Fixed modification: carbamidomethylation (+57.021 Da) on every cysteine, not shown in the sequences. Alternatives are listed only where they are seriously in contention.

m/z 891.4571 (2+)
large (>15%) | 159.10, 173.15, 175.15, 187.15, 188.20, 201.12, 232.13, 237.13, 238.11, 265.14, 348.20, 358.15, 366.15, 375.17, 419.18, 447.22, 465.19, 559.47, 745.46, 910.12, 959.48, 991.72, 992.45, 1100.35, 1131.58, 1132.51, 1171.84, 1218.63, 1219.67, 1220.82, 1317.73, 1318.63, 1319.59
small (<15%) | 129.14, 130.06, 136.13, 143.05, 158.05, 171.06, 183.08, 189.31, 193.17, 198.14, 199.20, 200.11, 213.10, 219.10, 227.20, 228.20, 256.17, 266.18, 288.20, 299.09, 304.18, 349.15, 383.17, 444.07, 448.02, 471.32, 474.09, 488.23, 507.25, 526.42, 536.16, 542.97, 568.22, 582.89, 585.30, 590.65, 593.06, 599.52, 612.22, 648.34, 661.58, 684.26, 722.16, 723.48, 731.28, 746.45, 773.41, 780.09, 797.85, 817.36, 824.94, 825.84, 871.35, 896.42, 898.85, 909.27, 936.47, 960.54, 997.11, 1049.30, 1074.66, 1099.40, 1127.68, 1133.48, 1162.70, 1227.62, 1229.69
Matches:
1. TYTVVSGDTLWAIAER, 99%
Mods: none
Mass error: +0.0 ppm
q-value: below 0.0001
Taxon: Mycolicibacterium smegmatis
Neutral mass: 1780.900 Da
Peak annotations:
136.13  Imm-Y
158.05  y1-NH3
159.10  Imm-W
175.15  y1
237.13  a2
265.14  b2
304.18  y2
348.20  b3-H2O
358.15  y3-NH3
366.15  b3
375.17  y3
447.22  b4-H2O
448.02  b4-H2O+i
465.19  b4
471.32  y4-NH3 or y8-H2O^2
488.23  y4
559.47  y5
745.46  y6
746.45  y6+i
896.42  a9
959.48  y8
960.54  y8+i
1074.66  y9
1131.58  y10
1132.51  y10+i
1218.63  y11
1219.67  y11+i
1317.73  y12
1318.63  y12+i

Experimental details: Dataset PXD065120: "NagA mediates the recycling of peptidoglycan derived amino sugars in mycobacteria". Organism: Mycolicibacterium smegmatis. Sample details: material: whole cells; medium: Middlebrook 7H9; time: mid-exponential phase (OD600 0.8); genotype: nagA deletion mutant. The proteins had been digested by trypsin. Analysis was carried out on Orbitrap Fusion. Low-resolution MS/MS; allow 0.5 m/z on fragment masses.